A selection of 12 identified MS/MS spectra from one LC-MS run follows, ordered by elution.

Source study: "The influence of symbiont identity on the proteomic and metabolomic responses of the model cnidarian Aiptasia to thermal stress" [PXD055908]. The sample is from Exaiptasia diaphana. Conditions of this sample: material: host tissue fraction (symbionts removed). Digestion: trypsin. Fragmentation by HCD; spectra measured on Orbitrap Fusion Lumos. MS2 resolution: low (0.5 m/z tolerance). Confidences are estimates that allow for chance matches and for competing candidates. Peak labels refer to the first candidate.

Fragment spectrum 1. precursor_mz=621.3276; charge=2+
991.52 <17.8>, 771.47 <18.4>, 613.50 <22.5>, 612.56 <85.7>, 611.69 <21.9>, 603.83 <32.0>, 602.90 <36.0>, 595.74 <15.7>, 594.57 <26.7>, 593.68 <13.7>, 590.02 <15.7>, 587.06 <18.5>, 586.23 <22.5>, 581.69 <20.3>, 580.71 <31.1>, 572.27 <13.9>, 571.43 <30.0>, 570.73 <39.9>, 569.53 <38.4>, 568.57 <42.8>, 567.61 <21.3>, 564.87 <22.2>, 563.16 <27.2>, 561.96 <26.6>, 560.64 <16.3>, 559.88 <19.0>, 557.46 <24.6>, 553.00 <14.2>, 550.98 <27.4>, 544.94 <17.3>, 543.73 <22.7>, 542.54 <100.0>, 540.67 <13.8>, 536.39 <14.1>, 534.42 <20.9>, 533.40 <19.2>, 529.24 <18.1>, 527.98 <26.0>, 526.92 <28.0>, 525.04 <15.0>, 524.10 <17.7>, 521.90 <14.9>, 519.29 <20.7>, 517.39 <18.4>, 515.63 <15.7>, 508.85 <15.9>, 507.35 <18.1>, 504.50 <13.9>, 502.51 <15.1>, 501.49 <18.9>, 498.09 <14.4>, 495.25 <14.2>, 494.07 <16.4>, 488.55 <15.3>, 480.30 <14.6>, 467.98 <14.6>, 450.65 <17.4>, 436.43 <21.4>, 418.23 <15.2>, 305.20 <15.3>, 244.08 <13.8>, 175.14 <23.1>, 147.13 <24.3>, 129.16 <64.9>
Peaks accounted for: y1 (147.13); y3 (305.20); y4 (418.23); y5 (519.29); y7 (771.47); y10(2+) (542.54); y11(2+) (570.73); b6 (586.23); y1-H2O (129.16); parent-H2O(2+) (612.56)
Proposed sequence: TGPSKDHTLGTK (confidence 99%)
Modifications: none
Calculated monoisotopic mass: 1240.6412 Da
Protein match: MAM and LDL-receptor class A domain-containing protein 1-like (A0A913XHN7)

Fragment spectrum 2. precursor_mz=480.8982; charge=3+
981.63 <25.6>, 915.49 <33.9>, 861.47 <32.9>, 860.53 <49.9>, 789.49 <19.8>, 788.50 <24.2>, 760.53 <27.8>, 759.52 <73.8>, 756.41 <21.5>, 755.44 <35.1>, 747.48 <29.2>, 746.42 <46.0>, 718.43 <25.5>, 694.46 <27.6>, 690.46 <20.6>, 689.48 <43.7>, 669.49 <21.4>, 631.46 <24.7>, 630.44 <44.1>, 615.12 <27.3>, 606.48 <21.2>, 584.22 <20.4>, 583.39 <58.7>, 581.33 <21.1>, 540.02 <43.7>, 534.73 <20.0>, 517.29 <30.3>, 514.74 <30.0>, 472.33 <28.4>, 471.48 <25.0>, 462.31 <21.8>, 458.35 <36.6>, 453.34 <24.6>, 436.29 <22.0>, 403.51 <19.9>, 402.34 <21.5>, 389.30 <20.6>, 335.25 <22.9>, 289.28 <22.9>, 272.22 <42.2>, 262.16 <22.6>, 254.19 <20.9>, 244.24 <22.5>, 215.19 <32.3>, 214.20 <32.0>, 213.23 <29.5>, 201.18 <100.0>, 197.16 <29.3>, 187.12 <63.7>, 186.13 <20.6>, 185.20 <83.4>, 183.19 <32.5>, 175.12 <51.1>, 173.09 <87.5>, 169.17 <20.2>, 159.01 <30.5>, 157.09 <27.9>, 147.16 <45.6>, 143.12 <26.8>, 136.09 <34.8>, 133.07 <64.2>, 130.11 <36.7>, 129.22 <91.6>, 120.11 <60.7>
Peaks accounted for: y1 (175.12); y3 (453.34); y4 (581.33); y5 (694.46); y8 (981.63); y9(2+) (534.73); y10(2+) (583.39); b8 (860.53); y1-H2O (157.09); immonium Y (136.09); b8 13C (861.47)
Proposed sequence: DC[+57.0215]PSSSIIKYDR (confidence 90%)
Modifications: carbamidomethylation on C2
Calculated monoisotopic mass: 1439.6715 Da

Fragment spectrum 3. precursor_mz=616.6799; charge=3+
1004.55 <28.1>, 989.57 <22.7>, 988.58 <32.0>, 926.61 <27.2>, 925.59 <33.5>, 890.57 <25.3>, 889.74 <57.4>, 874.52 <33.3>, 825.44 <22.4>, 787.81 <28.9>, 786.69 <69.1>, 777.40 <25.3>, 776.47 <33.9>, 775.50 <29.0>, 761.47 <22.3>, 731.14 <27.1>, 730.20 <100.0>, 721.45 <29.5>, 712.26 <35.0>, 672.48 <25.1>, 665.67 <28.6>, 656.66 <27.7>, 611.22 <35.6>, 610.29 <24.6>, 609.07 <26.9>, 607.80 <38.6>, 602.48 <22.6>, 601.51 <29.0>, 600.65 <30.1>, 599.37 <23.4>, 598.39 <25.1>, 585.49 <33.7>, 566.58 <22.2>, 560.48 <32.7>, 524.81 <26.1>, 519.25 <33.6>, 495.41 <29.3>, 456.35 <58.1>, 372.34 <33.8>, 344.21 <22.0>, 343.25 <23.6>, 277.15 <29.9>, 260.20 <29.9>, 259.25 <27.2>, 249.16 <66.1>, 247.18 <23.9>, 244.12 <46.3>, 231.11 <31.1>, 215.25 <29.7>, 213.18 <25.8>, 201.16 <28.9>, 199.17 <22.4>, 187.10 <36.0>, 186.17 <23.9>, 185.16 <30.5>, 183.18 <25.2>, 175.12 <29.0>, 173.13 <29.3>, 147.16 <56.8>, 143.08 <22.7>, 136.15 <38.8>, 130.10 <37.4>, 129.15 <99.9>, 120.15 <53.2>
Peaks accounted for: y1 (147.16); y2 (260.20); y4 (456.35); y9 (925.59); y11(2+) (600.65); y12(2+) (665.67); y13(2+) (730.20); y14(2+) (786.69); b2 (277.15); y1-H2O (129.15); a2 (249.16); b4 or b9(2+) (519.25); immonium F (120.15)
Proposed sequence: EFIEEFKGGNLKPVIK (confidence 99%)
Modifications: none
Calculated monoisotopic mass: 1847.0193 Da
Protein match: Protein disulfide-isomerase (A0A913XLJ2)

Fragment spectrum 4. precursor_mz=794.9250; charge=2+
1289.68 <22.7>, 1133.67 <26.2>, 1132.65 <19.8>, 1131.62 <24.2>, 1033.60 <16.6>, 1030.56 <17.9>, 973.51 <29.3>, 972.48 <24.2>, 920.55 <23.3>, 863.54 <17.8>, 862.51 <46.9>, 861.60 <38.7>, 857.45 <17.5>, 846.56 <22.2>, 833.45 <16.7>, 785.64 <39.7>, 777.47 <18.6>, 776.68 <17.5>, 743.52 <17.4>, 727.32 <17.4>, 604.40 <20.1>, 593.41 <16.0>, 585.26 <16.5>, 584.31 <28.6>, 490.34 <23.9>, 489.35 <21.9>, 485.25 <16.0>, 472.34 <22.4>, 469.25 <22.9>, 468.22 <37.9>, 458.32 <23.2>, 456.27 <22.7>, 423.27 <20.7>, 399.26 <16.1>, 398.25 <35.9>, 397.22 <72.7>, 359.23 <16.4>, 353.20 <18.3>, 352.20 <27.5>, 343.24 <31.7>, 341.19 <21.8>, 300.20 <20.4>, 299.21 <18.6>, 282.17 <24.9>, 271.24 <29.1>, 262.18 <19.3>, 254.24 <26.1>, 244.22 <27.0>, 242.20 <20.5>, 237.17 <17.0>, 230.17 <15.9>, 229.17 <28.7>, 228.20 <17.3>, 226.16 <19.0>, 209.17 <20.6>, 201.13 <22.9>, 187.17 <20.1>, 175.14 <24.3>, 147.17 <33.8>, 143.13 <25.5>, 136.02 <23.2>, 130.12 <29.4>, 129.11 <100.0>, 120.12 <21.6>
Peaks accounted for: y1 (147.17); y2 (262.18); y4 (490.34); y7 (846.56); y9 (1030.56); y10 (1131.62); b4 (458.32); b7 (743.52); b8 (857.45); y1-H2O (129.11); y2-H2O (244.22); y4-H2O (472.34); parent-H2O(2+) (785.64); y10 13C (1132.65)
Proposed sequence: KTDLTAINELDLDK (confidence 99%)
Modifications: none
Calculated monoisotopic mass: 1587.8356 Da

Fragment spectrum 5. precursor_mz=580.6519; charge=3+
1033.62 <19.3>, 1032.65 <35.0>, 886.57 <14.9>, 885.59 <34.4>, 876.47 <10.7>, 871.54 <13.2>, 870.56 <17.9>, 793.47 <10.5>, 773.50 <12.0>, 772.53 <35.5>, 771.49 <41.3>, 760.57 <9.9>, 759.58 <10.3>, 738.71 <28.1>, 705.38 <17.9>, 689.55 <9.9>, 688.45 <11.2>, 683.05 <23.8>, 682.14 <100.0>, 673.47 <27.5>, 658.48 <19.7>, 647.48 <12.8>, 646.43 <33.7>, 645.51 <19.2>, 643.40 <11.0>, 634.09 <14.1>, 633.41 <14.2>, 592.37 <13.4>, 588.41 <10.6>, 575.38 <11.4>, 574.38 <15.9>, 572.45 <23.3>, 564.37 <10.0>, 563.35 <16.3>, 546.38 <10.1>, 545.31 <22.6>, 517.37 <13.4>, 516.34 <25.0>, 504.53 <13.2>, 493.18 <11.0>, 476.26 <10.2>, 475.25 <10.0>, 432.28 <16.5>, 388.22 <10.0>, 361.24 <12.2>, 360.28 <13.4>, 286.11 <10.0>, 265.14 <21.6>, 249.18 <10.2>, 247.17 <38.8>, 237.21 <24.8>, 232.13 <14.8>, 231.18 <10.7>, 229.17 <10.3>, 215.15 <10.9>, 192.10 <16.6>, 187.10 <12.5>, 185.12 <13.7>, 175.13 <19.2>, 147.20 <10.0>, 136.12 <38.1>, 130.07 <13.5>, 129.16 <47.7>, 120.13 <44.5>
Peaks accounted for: y1 (175.13); y2 (232.13); y3 (361.24); y4 (432.28); y5 (545.31); y6 (658.48); y7 (771.49); y8 (870.56); y9(2+) (504.53); y12(2+) (633.41); y13(2+) (682.14); y14(2+) (738.71); b2 (265.14); b4 (475.25); y2-NH3 (215.15); b2-H2O (247.17); b9-H2O(2+) (476.26); a2 (237.21); a7 (705.38); immonium Y (136.12); y5 13C (546.38)
Proposed sequence: YTLPSGNHVILLAEGR (confidence 99%)
Modifications: none
Calculated monoisotopic mass: 1738.9366 Da
Protein match: Adenosylhomocysteinase (A0A913XDP4)

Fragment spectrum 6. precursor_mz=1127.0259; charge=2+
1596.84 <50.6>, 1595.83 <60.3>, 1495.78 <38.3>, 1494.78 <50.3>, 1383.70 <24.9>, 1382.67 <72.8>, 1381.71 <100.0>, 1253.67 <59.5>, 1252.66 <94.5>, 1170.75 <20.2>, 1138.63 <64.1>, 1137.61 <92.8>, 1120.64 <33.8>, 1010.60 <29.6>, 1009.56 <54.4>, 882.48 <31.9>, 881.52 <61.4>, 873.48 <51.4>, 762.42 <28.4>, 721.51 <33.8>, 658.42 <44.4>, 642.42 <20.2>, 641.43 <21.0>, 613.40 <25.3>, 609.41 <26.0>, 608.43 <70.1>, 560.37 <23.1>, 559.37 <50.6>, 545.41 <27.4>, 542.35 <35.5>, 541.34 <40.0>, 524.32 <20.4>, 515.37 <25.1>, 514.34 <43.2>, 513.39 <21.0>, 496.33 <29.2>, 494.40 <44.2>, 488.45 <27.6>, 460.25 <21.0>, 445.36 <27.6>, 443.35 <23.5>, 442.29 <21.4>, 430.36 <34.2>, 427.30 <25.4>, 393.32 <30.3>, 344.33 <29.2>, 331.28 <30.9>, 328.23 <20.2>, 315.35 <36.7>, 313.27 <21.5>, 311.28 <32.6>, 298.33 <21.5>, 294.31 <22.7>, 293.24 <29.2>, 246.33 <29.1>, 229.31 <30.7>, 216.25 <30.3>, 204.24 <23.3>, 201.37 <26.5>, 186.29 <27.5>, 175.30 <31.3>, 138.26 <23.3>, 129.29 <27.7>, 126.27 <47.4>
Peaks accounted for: y1 (175.30); y2 (246.33); y3 (393.32); y4 (494.40); y5 (608.43); y6 (721.51); y7 (881.52); y8 (1009.56); y9 (1137.61); y10 (1252.66); y11 (1381.71); y12 (1494.78); y13 (1595.83); b2 (229.31); b3 (344.33); b4 (445.36); b5 (559.37); b6 (658.42); b4-H2O (427.30); b5-H2O (541.34); b6-NH3 (641.43); b5 13C (560.37); y5 13C (609.41); y7 13C (882.48); y8 13C (1010.60); y9 13C (1138.63); y10 13C (1253.67); y11 13C (1382.67); y12 13C (1495.78); y13 13C (1596.84)
Proposed sequence: VEDTNVTLEDQQC[+57.0215]INTFAR (confidence 99%)
Modifications: carbamidomethylation on C13
Calculated monoisotopic mass: 2252.0379 Da
Protein match: Prefoldin subunit 4 (A0A913WRF1)

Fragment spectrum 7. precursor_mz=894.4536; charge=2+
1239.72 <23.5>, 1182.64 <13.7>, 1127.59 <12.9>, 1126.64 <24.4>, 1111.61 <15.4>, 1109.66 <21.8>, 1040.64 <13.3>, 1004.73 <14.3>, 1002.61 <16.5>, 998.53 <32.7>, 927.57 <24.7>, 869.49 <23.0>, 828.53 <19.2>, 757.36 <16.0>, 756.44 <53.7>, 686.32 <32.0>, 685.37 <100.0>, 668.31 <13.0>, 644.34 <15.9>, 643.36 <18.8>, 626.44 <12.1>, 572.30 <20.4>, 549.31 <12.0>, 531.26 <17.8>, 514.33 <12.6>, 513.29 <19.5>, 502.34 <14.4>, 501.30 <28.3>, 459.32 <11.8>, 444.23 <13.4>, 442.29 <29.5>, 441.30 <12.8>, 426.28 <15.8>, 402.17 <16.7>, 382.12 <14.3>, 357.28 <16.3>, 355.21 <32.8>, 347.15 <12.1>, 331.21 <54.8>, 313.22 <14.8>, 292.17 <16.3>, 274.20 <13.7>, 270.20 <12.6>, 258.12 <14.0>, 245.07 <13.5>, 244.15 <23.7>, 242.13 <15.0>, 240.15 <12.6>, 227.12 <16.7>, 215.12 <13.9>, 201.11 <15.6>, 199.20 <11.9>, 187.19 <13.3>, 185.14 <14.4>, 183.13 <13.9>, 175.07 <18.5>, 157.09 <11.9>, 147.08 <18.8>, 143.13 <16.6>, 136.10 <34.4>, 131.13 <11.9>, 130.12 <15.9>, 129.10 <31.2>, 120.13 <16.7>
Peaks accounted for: y3 (331.21); y4 (459.32); y6 (685.37); y7 (756.44); y8 (869.49); y9 (998.53); y10 (1126.64); y11 (1239.72); b2 (175.07); b6 (549.31); y1-H2O (129.10); y3-H2O (313.22); y4-H2O (441.30); y4-NH3 (442.29); y6-NH3 (668.31); b2-H2O (157.09); b3-H2O (244.15); b6-H2O (531.26); b12-H2O (1182.64); y1 or a2 (147.08); y6 13C (686.32); y7 13C (757.36); y10 13C (1127.59)
Proposed sequence: SSSSSLLQELAPEQPSK (confidence 99%)
Modifications: none
Calculated monoisotopic mass: 1786.8949 Da
Protein match: Cytosol aminopeptidase domain-containing protein (A0A913WUM5)

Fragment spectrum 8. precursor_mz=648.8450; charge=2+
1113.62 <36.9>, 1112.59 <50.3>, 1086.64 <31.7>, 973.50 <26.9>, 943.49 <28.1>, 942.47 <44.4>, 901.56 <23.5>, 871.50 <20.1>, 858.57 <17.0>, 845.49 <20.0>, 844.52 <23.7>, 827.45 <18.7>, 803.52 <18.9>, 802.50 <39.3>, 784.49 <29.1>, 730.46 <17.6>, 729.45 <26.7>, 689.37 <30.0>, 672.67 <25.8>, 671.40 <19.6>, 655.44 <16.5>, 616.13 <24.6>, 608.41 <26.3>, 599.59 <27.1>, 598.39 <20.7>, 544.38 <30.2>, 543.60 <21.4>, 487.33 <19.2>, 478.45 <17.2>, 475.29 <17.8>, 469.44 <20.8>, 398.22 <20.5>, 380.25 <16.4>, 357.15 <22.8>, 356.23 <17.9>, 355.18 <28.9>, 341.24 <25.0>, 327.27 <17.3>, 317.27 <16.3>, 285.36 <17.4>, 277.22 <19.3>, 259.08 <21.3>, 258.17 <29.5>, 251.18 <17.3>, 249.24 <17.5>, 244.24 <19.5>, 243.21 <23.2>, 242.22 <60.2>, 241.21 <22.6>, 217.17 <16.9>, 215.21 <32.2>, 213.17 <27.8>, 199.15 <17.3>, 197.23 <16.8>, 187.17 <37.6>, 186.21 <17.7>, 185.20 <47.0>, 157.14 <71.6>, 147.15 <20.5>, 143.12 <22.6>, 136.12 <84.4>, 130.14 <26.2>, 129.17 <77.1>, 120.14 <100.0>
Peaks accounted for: y1 (147.15); y3 (317.27); y7 (871.50); y8 (942.47); y10 (1112.59); b2 (185.20); b3 (242.22); b4 (355.18); y1-H2O (129.17); a2 (157.14); a4 (327.27); a5 (398.22); immonium F (120.14); immonium Y (136.12); y8 13C (943.49); y10 13C (1113.62)
Proposed sequence: AIGLADEYFGIK (confidence 98%)
Modifications: none
Calculated monoisotopic mass: 1295.6762 Da
Protein match: Eukaryotic translation initiation factor 4 gamma 2 (A0A913Y3F8)

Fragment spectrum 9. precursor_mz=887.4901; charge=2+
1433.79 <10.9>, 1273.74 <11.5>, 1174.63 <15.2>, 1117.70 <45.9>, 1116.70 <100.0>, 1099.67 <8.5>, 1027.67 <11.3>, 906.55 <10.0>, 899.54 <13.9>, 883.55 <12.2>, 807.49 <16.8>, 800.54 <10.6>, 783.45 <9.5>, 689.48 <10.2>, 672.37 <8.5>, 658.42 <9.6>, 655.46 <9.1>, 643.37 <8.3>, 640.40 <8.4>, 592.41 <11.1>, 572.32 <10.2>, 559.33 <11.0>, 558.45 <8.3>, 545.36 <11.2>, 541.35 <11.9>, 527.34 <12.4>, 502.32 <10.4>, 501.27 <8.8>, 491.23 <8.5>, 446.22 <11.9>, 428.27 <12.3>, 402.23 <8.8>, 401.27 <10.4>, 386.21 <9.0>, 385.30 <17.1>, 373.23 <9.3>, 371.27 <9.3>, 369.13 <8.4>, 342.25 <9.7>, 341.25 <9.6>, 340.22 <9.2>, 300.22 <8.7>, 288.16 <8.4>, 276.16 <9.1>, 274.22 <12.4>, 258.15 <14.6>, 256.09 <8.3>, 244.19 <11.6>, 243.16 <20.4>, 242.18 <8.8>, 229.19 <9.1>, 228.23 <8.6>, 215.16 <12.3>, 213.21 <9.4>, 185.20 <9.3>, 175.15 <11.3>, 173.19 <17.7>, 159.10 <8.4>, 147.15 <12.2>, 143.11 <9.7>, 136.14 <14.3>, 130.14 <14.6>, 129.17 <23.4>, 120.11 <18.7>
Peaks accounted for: y1 (147.15); y5 (592.41); y7 (807.49); y8 (906.55); y10 (1116.70); b2 (173.19); b4 (401.27); b5 (502.32); b6 (559.33); b7 (658.42); y1-H2O (129.17); y3-NH3 (300.22); y4-NH3 (428.27); y6-NH3 (689.48); y10-NH3 (1099.67); b6-H2O (541.35); b7-H2O (640.40); a3 (258.15); a4 (373.23); immonium F (120.11); y10 13C (1117.70)
Proposed sequence: TAIDTGVPLVTNFQVAK (confidence 99%)
Modifications: none
Calculated monoisotopic mass: 1772.9672 Da
Protein match: Carbamoyl phosphate synthase arginine-specific large chain (A0A913XRM2)

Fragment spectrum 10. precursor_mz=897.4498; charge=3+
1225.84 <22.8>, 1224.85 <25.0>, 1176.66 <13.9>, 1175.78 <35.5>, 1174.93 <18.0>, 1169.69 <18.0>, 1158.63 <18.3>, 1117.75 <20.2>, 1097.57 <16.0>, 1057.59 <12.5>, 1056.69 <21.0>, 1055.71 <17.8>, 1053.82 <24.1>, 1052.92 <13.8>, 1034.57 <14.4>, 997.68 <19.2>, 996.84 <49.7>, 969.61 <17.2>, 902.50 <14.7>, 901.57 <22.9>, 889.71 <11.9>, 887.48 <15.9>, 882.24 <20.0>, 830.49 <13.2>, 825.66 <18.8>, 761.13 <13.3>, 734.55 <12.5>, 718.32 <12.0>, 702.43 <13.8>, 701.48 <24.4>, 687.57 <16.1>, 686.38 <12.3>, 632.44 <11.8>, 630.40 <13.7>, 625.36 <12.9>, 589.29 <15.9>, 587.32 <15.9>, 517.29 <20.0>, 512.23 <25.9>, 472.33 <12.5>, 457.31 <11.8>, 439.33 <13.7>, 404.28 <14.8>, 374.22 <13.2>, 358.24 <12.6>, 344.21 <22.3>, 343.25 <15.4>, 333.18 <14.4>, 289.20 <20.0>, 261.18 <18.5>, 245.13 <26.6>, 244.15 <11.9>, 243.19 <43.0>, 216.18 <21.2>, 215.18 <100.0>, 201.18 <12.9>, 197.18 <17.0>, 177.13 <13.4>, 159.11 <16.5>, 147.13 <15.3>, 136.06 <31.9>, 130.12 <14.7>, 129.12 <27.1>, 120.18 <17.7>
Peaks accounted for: y1 (147.13); y3 (289.20); y4 (404.28); y5 (517.29); y6 (630.40); y7 (701.48); y8 (830.49); y9 (901.57); y11 (1158.63); y13(2+) (687.57); y14(2+) (761.13); y15(2+) (825.66); y16(2+) (882.24); y18(2+) (996.84); y20(2+) (1117.75); y22(2+) (1224.85); b2 (243.19); b4 (457.31); y1-H2O (129.12); y2-NH3 (201.18); a2 (215.18); immonium F (120.18); y7 13C (702.43); y9 13C (902.50)
Proposed sequence: EIVDEINDIEFSKEQAEAILDAAK (confidence 99%)
Modifications: none
Calculated monoisotopic mass: 2689.3334 Da
Protein match: Stereocilin LRR domain-containing protein (A0A913WZ75)

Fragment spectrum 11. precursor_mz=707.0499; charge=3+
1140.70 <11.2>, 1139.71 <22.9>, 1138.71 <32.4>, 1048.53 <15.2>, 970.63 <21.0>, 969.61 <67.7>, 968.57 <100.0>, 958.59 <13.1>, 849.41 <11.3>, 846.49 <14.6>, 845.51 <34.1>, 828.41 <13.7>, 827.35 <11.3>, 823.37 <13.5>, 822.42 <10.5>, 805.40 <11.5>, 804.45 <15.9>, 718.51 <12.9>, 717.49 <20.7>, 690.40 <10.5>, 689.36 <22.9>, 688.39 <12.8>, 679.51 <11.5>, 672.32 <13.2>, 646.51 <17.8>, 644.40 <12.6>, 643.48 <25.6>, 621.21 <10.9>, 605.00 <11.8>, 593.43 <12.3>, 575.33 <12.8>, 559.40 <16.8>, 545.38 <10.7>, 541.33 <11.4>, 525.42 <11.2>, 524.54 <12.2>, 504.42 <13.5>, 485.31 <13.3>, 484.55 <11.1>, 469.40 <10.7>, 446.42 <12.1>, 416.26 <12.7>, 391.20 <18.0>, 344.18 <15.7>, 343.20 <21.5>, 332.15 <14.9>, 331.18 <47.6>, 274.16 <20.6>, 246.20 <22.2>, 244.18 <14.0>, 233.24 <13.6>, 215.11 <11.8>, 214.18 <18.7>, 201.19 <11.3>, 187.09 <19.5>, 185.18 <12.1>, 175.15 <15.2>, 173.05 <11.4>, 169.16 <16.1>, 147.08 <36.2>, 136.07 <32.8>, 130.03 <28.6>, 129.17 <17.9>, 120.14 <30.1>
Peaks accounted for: y1 (175.15); y4 (446.42); y5 (559.40); y6 (646.51); y7 (717.49); y8 (845.51); y9 (958.59); y15(2+) (823.37); b5 (621.21); b7 (849.41); b9 (1048.53); y5-H2O (541.33); y8-NH3 or b15-H2O(2+) (828.41); immonium F (120.14); y8 13C (846.49)
Proposed sequence: TDEKFEVAQLIQASLASLR (confidence 99%)
Modifications: none
Calculated monoisotopic mass: 2118.1321 Da
Protein match: RNA-directed RNA polymerase (A0A913WPD6)

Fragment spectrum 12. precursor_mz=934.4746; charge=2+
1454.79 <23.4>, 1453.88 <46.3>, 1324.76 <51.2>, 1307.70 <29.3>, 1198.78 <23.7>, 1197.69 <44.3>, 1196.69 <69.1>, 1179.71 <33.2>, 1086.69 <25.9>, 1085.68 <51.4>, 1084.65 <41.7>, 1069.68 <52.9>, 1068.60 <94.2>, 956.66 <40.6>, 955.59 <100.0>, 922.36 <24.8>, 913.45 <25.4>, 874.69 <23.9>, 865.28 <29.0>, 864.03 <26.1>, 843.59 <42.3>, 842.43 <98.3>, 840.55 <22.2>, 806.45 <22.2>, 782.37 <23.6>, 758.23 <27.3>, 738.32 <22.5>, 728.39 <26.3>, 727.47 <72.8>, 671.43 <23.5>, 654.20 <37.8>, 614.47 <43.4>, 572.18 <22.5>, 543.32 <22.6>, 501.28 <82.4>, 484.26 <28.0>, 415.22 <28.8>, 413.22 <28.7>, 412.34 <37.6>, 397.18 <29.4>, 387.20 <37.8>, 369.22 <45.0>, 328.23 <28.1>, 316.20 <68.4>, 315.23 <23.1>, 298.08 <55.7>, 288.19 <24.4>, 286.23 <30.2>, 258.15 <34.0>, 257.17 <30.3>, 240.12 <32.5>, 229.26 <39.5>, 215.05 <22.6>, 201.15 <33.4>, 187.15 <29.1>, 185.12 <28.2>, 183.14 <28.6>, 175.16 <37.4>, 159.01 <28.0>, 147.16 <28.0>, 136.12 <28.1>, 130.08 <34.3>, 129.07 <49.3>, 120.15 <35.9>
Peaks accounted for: y1 (175.16); y3 (501.28); y4 (614.47); y5 (727.47); y6 (842.43); y7 (955.59); y8 (1068.60); y9 (1196.69); y10 (1324.76); y11 (1453.88); b2 (201.15); b3 (316.20); b4 (415.22); b8 (913.45); y3-NH3 (484.26); y10-NH3 (1307.70); b2-H2O (183.14); b3-H2O (298.08); b4-H2O (397.18); b7-H2O (782.37); a3 (288.19); a4 (387.20); immonium Y (136.12); y5 13C (728.39); y6 13C (843.59); y7 13C (956.66); y8 13C (1069.68); y9 13C (1197.69); y11 13C (1454.79)
Proposed sequence: EADVEQQLLDIIYYR (confidence 99%)
Modifications: none
Calculated monoisotopic mass: 1866.9363 Da
Protein match: CAP-Gly domain-containing protein (A0A913X1D1)